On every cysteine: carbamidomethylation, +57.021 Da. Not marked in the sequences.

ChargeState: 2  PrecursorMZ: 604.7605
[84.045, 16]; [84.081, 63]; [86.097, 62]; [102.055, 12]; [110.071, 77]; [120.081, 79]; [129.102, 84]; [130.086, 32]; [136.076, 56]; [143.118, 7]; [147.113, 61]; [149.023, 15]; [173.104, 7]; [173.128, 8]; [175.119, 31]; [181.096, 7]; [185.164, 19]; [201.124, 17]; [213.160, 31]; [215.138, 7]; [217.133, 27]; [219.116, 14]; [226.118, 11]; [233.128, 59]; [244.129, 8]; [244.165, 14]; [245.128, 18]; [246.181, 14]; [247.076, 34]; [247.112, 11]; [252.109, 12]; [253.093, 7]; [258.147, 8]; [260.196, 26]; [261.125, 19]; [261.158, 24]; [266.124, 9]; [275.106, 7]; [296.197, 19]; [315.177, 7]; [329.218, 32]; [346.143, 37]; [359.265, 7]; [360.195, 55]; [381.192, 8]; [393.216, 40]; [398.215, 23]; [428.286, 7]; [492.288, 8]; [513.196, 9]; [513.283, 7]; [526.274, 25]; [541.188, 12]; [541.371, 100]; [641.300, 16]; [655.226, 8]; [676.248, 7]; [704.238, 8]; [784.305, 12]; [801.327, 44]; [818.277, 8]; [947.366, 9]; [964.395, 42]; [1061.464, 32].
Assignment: FPYCDGAHNK
ID confidence: 0.99
Modifications: only the fixed ones
Elemental formula: C53H73N15O16S
Intensity explained: 45%
Bond coverage: 7 of 9
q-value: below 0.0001
Order taken from the database: F1-P2, G6-A7
Matched peaks:
[84.045, 16] n/a; [84.081, 63] K-NH3 immonium; [86.097, 62] n/a; [102.055, 12] n/a; [110.071, 77] H immonium; [120.081, 79] F immonium; [129.102, 84] y(1)-H2O; [130.086, 32] y(1)-NH3; [136.076, 56] Y immonium; [143.118, 7] n/a; [147.113, 61] y(1); [149.023, 15] n/a; [173.104, 7] n/a; [173.128, 8] n/a; [175.119, 31] n/a; [181.096, 7] n/a; [185.164, 19] n/a; [201.124, 17] n/a; [213.160, 31] n/a; [215.138, 7] n/a; [217.133, 27] a(2); [219.116, 14] n/a; [226.118, 11] n/a; [233.128, 59] n/a; [244.129, 8] y(2)-NH3; [244.165, 14] n/a; [245.128, 18] b(2); [246.181, 14] n/a; [247.076, 34] n/a; [247.112, 11] n/a; [252.109, 12] n/a; [253.093, 7] n/a; [258.147, 8] n/a; [260.196, 26] n/a; [261.125, 19] n/a; [261.158, 24] y(2); [266.124, 9] int. GAH; [275.106, 7] n/a; [296.197, 19] n/a; [315.177, 7] n/a; [329.218, 32] n/a; [346.143, 37] n/a; [359.265, 7] n/a; [360.195, 55] n/a; [381.192, 8] y(3)-NH3; [393.216, 40] n/a; [398.215, 23] y(3); [428.286, 7] n/a; [492.288, 8] n/a; [513.196, 9] n/a; [513.283, 7] n/a; [526.274, 25] y(5); [541.188, 12] n/a; [541.371, 100] n/a; [641.300, 16] y(6); [655.226, 8] n/a; [676.248, 7] n/a; [704.238, 8] n/a; [784.305, 12] y(7)-NH3; [801.327, 44] y(7); [818.277, 8] n/a; [947.366, 9] y(8)-NH3; [964.395, 42] y(8); [1061.464, 32] n/a.

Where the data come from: This sample is of Schistosoma mansoni origin. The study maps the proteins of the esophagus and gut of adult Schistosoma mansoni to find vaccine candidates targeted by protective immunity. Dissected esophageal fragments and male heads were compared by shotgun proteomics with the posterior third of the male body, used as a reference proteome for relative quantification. Protease for the digest: trypsin.